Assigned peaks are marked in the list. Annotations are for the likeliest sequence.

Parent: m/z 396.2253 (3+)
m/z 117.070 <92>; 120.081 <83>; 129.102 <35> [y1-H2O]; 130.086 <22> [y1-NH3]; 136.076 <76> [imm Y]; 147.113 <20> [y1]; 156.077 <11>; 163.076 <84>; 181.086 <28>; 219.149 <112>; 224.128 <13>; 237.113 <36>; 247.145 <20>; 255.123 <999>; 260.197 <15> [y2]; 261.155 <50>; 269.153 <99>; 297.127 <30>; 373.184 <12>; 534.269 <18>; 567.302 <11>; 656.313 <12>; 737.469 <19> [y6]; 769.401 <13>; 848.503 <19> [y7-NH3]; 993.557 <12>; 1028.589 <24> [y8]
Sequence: SAYQNHLILK
Confidence in the match: 0.90
PTMs: none
Theoretical neutral mass: 1185.6506 Da
Precursor error: +2.9 ppm
Matched intensity: 12%
Bond coverage: 4 of 9
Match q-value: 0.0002
From protein: Anoctamin-10 (ANO10, Q9NW15)
Protein positions: 394-403
Organism: Homo sapiens
Observed mass: 1185.654 Da
Stretches of unproven order: S1-A2, Y3-Q4, N5-I8

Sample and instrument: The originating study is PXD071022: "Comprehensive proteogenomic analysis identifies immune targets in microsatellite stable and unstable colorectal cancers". Sample species: Homo sapiens. The peptides were not produced by a protease digestion step. Instrument: Orbitrap Ascend.